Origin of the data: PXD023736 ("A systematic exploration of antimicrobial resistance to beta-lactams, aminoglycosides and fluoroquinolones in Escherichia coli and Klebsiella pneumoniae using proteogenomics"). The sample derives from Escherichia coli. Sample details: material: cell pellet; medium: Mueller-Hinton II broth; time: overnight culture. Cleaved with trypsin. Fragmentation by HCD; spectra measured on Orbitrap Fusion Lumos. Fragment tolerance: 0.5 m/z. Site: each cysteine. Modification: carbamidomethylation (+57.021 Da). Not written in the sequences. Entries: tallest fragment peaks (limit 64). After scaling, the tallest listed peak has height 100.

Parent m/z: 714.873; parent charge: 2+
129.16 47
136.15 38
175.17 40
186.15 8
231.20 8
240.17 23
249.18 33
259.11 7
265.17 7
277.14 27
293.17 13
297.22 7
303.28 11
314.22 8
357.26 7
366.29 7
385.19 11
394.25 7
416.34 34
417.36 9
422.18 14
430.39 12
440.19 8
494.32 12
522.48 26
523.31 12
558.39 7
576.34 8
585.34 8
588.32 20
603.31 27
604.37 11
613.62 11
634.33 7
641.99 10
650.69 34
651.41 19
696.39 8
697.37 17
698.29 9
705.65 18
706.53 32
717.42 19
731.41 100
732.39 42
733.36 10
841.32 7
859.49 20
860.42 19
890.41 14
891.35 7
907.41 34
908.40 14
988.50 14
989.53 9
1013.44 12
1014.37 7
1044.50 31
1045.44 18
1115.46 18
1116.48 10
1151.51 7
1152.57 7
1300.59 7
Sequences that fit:
1) KGQAHW[Trp->Kynurenin]EGDIKR (prob. 0.90)
Mods: oxidation to kynurenine on W6 | Formula: C61H97N21O19 | Calculated monoisotopic mass: 1427.7270 Da | Matched intensity: 38% | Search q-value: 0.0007 | Source protein: Peroxiredoxin OsmC (osmC, P0C0L2) | Residues: 6-17 | Observed mass: 1427.731 Da | Order not fixed by the main ion series: G8-D9
Fragment ions: y1 = 175.17 | y2 = 303.28 | y3 = 416.34 | y5 = 588.32 | y6 = 717.42 | y7 = 907.41 | y8 = 1044.50 | y9 = 1115.46 | y9²⁺ = 558.39 | y11 = 1300.59 | y11²⁺ = 650.69 | b2 = 186.15 | b3 = 314.22 | b4 = 385.19 | b7 = 841.32 | b9 = 1013.44 | y7-NH3 = 890.41 | y11-H2O²⁺ = 641.99 | b3-NH3 = 297.22 | a4 = 357.26 | a5 = 494.32 | y3 13C = 417.36 | y7-NH3 13C = 891.35 | y7 13C = 908.40 | b9 13C = 1014.37 | y8 13C = 1045.44 | y9 13C = 1116.48